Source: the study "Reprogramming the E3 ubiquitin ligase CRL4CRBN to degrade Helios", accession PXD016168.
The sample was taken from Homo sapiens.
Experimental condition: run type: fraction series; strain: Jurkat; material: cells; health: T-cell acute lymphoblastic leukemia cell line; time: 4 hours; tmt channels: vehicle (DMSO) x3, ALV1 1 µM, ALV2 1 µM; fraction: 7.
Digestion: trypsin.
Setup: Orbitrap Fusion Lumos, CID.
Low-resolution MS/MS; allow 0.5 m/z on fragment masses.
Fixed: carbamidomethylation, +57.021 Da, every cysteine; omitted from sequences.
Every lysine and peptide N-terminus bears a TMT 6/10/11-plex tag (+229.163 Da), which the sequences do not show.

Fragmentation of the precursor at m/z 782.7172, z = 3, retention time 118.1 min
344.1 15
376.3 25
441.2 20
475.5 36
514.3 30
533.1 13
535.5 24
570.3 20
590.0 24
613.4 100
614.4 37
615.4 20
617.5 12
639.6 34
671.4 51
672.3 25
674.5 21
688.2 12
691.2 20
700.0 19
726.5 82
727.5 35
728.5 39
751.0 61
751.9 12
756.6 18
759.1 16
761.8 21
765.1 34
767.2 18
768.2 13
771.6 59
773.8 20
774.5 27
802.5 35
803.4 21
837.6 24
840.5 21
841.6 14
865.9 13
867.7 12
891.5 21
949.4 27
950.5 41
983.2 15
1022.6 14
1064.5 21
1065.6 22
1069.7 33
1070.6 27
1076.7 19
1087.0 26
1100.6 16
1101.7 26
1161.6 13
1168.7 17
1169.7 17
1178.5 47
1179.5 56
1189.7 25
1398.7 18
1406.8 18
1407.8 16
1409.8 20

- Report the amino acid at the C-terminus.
  Arginine (R).

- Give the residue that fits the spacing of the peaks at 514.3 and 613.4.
  Difference 99.1, in line with valine (V) (residue mass 99.1).

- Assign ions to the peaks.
  344.1 → b1
441.2 → y3
475.5 → y7²⁺
514.3 → b3
570.3 → y4
590.0 → y9²⁺
613.4 → b4
614.4 → b4 isotope
639.6 → y10²⁺
671.4 → y5
672.3 → y5 isotope
726.5 → b5
727.5 → b5 isotope
802.5 → y6
803.4 → y6 isotope
840.5 → b6
841.6 → b6 isotope
867.7 → y14²⁺
949.4 → y7
1064.5 → y8
1069.7 → b8
1070.6 → b8 isotope
1087.0 → b17²⁺
1168.7 → b9
1178.5 → y9

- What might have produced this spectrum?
  NGLVINNDVNDFMTEHER
How sure: secure